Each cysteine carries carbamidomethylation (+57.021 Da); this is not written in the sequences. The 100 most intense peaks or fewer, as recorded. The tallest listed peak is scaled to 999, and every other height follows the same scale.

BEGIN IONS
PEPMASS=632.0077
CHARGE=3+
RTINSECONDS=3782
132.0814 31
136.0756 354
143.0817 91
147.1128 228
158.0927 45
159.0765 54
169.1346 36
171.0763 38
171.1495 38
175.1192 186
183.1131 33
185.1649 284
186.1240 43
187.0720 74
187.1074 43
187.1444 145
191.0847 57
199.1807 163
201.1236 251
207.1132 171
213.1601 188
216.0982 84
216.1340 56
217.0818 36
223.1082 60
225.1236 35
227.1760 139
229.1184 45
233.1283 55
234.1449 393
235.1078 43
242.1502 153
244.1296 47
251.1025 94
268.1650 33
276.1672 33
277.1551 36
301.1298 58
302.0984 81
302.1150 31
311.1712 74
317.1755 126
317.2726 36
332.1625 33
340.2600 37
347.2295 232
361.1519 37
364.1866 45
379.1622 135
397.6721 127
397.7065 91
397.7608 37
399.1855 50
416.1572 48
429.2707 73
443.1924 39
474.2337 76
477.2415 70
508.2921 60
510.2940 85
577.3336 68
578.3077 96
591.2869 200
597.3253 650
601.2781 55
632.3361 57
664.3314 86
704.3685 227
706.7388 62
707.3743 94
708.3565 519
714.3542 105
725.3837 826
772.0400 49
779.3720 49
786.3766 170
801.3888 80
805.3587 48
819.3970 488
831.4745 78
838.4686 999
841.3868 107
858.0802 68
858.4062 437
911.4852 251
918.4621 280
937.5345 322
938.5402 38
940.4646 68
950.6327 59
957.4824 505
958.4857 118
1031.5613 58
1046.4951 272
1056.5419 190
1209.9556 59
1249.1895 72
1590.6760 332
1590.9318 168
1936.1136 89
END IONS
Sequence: GKNWDLSGVVLQSYLSK 99%
Precursor error: +0.9 ppm
Matched intensity: 57%
Backbone bonds with an ion: 13 of 16
Species: Schistosoma mansoni
Precursor neutral mass: 1893.001 Da
Peaks accounted for: 136.0756 -> immonium Y, 147.1128 -> y1, 183.1131 -> int(LS-H2O), 185.1649 -> int(VL-CO), 186.1240 -> b2, 201.1236 -> int(LS), 213.1601 -> int(VL), 216.0982 -> int(QS), 216.1340 -> y2-H2O, 223.1082 -> int(SY-CO), 229.1184 -> int(DL), 234.1449 -> y2, 242.1502 -> int(LQ), 244.1296 -> int(SGV), 251.1025 -> int(SY), 277.1551 -> int(YL), 301.1298 -> int(NW), 302.1150 -> int(WD), 347.2295 -> y3, 361.1519 -> int(QSY-H2O), 364.1866 -> int(SYL), 379.1622 -> int(QSY), 416.1572 -> int(NWD), 510.2940 -> y4, 597.3253 -> y5, 601.2781 -> b5, 707.3743 -> y6-H2O, 708.3565 -> y6-NH3, 714.3542 -> b6, 725.3837 -> y6, 801.3888 -> b7, 838.4686 -> y7, 841.3868 -> b8-NH3, 858.4062 -> b8, 937.5345 -> y8, 938.5402 -> y8 isotope, 957.4824 -> b9, 958.4857 -> b9 isotope, 1056.5419 -> b10

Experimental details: Sample species: Schistosoma mansoni. Sample details: material: esophageal fragment; time: adult, 45 days after mouse infection. Enzymatic digestion was performed using trypsin.